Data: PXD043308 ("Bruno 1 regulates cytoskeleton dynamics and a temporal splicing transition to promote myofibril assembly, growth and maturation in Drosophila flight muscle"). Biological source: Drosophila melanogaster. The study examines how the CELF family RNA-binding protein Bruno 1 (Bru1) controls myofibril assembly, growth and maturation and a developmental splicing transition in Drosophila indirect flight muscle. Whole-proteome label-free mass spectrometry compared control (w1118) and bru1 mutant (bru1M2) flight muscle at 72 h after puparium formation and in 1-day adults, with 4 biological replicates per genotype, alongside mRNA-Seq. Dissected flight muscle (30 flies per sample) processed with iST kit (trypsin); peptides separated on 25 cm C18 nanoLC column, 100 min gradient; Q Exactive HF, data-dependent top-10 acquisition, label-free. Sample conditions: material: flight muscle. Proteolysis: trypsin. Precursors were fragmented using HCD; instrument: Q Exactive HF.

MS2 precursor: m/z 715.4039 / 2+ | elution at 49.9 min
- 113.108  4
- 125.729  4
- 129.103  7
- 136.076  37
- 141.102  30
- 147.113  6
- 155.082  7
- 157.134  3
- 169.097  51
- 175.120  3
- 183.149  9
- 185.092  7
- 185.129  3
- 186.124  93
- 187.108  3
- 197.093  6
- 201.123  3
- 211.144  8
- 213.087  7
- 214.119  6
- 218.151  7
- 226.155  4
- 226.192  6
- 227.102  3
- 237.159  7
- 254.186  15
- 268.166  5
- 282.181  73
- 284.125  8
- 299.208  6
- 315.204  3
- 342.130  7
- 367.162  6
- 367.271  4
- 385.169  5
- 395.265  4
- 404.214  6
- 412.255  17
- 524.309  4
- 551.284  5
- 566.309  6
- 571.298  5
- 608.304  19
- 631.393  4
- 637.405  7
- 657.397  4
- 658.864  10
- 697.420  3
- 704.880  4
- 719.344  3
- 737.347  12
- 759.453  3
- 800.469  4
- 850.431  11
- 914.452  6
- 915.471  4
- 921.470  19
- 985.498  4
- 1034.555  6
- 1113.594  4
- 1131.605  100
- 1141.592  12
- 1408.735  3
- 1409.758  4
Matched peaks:
ion	m/z
y1 +K	147.113
y2 +A	218.151
y4 +GE	404.214
y5 +F	551.284
y6 +G	608.304
y7 +E	737.347
y8 +I	850.431
y9 +A	921.470
y10 +L	1034.555
y11 +P	1131.605
y11++	566.309
y12++ +K(cam)	658.864
b2 +IK(cam)	299.208
y1-H2O	129.103
y2-NH3	201.123
y11-H2O	1113.594
b2-NH3	282.181
int PLAI	395.265
int PLAIE	524.309
Best hit: IK(cam)PLAIEGFGEAK (prob. 0.90)
Formula: C66H108N16O19 | Precursor mass error: -3.1 ppm | Matched intensity: 41% | Bond coverage: 11 of 12 | Stretches of unproven order: G10-E11